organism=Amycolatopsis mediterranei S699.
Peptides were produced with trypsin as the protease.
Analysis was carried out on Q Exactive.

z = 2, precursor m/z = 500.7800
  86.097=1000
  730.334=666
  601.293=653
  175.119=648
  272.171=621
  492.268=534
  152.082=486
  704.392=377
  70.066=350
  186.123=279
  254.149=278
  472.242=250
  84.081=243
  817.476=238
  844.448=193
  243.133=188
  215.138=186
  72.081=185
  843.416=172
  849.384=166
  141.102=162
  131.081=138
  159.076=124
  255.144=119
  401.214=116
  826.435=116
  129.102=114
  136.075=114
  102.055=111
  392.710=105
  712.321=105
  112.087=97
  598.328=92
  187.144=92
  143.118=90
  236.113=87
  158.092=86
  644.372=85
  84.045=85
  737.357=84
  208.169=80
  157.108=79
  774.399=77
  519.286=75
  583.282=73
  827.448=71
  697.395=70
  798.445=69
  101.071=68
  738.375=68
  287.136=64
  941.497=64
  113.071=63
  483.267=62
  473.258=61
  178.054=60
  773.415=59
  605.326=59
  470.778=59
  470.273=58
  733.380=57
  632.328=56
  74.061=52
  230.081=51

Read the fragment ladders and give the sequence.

Precursor m/z = 500.7800, charge = 2+, neutral mass = 999.545 Da.

y series, read from the C-terminus, starting from water plus a proton (19.018):
y1 175.119: +156.101 = R
y? 644.372: +469.253 = a stretch of undetermined residues
y? 773.415: +129.043 = E
y? 844.448: +71.033 = A
Last y -> MH+ (whole peptide): 156.10 = R

From a start of one proton (1.007), the b ions read from the N-terminal end:
b? 470.273: +469.266 = a stretch of undetermined residues
b? 598.328: +128.055 = Q
b? 697.395: +99.067 = V
b? 826.435: +129.040 = E
Subtract the last b ion from the whole peptide (MH+, less water): 156.11 = R

Joining the ladders at b 470.273 and y 644.372: 113.09 = L/I

Spectrum assigned to RAELQVER (calc. 999.546 Da). Telling L from I takes more than these masses.

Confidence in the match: very high, 99%
Labelled peaks: 175.119 (y1); 644.372 (y5); 773.415 (y6); 844.448 (y7); 470.273 (b4); 598.328 (b5); 697.395 (b6); 826.435 (b7); 157.108 (y1-18); 158.092 (y1-17); 287.136 (y2-17); 798.445 (a7); 492.268 (p-17^2); 72.081 (Imm-V); 84.045 (Imm-E-18); 86.097 (Imm-L/I); 101.071 (Imm-Q); 102.055 (Imm-E); 112.087 (Imm-R-17)
Probable second peptide in the scan: GTLEEAEPR [z=2] - 159.076 (b2); 272.171 (y2); 401.214 (y3); 601.293 (y5); 730.334 (y6); 843.416 (y7)